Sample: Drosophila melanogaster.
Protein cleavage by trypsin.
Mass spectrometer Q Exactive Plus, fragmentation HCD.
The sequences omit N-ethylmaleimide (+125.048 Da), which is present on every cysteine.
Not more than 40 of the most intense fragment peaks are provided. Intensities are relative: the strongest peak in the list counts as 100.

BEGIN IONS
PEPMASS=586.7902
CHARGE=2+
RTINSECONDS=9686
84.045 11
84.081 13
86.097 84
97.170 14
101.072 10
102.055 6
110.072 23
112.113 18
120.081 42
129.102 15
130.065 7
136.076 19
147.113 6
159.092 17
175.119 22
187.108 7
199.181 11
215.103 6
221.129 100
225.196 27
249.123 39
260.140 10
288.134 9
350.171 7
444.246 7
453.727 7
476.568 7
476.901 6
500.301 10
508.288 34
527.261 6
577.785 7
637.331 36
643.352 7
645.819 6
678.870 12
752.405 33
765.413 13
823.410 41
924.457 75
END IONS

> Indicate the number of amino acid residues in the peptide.
9 amino acid residues.

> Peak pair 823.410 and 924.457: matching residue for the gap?
With a residue mass of 101.048, threonine (T) matches the gap of 101.047.

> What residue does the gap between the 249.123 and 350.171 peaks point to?
The separation is 101.048, consistent with threonine (T) at residue mass 101.048.

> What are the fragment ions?
175.119 y1 +R, 508.288 y4 +GYL, 637.331 y5 +E, 823.410 y6 +W, 924.457 y7 +T, 249.123 b2 +TF, 350.171 b3 +T, 453.727 y7-H2O 2+, 527.261 y8-H2O 2+, 221.129 a2, 577.785 precursor-H2O 2+, 260.140 internal TW-CO, 288.134 internal TW, 84.045 imm. E-H2O, 86.097 imm. L/I, 102.055 imm. E, 120.081 imm. F, 136.076 imm. Y, 159.092 imm. W

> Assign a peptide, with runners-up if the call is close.
  TFTWEGYLR	99%

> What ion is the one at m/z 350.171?
At m/z 350.171 the ion is b3, which denotes the first 3 residues (TFT), charge 1+.

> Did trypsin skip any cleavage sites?
The peptide contains none.